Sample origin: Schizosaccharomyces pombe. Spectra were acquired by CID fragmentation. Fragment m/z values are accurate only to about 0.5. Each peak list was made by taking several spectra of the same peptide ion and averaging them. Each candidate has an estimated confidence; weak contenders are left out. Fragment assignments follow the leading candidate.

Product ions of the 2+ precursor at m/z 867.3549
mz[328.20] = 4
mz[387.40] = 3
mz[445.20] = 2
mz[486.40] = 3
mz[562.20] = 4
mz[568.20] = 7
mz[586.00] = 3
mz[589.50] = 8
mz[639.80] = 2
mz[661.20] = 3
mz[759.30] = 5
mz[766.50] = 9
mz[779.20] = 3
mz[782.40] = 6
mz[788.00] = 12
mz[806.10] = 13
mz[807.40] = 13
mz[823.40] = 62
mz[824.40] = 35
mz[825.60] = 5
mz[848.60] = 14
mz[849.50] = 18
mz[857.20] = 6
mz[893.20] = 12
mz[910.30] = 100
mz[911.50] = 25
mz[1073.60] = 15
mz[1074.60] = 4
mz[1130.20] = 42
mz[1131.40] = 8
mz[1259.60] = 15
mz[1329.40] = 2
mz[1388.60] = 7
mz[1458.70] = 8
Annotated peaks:
  328.20 b3-H2O
  387.40 y3-H2O
  661.20 b6
  759.30 y13++
  823.40 y7
  893.20 b8-H2O or y8-NH3
  910.30 y8
  1073.60 y9
  1074.60 y9 M+1
  1130.20 y10
  1259.60 y11
  1329.40 b12
  1388.60 y12
  1458.70 b13
Interpretation: SEEEEGYSPSYAEEK (very high, 99%)
Mods: none; Chemical formula: C73H104N16O33; Calculated monoisotopic mass: 1732.6952 Da; Share of listed intensity explained: 59%; From protein: RNA polymerase-associated protein C651.09c (SPBC651.09c, O94667); Order not fixed by the main ion series: S1-E2, P9-A12, E14-K15